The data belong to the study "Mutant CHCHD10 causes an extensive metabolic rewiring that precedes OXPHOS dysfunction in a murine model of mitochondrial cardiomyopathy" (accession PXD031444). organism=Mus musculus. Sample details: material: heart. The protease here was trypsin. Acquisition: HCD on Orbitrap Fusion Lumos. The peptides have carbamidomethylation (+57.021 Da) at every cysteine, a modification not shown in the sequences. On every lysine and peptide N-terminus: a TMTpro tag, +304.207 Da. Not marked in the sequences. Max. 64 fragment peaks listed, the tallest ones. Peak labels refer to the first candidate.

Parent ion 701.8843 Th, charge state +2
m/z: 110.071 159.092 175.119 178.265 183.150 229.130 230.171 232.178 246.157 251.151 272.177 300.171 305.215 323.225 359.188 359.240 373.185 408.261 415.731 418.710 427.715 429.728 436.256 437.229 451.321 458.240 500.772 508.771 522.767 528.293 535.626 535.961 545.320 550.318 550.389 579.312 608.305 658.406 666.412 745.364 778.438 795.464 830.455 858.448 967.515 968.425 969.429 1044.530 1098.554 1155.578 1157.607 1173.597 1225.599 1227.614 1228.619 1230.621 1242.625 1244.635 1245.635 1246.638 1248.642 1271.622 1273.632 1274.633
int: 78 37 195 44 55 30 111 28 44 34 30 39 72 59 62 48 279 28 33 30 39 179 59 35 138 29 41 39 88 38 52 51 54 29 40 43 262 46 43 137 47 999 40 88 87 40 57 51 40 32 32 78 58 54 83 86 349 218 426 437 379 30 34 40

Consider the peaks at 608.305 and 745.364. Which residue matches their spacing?
Gap 137.059: histidine (H), residue mass 137.059.

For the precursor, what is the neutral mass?
1401.754 Da; that is (m/z − 1.00728) times 2.

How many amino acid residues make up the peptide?
The peptide is 9 residues long.

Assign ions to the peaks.
175.119,y1
246.157,y2
359.240,y3
545.320,y4
658.406,y5
795.464,y6
967.515,y8
436.256,b1
608.305,b3
745.364,b4
373.185,b4²⁺
858.448,b5
429.728,b5²⁺
1044.530,b6
522.767,b6²⁺
1157.607,b7
579.312,b7²⁺
229.130,y2-NH3
528.293,y4-NH3
778.438,y6-NH3
408.261,a1
830.455,a5
251.151,internal HL
272.177,internal LW-CO
300.171,internal LW
437.229,internal HLW
550.318,internal HLWI
110.071,imm(H)
159.092,imm(W)
305.215,intact tag

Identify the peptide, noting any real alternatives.
1. MGDHLWIAR, probability 0.99

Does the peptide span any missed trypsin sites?
Zero missed sites.

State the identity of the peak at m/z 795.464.
The peak at m/z 795.464 comes from y6, that is, the last 6 residues (HLWIAR), charge 1+.

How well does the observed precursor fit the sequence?
The theoretical value, m/z 701.8829, yields a relative error of +2.0 ppm.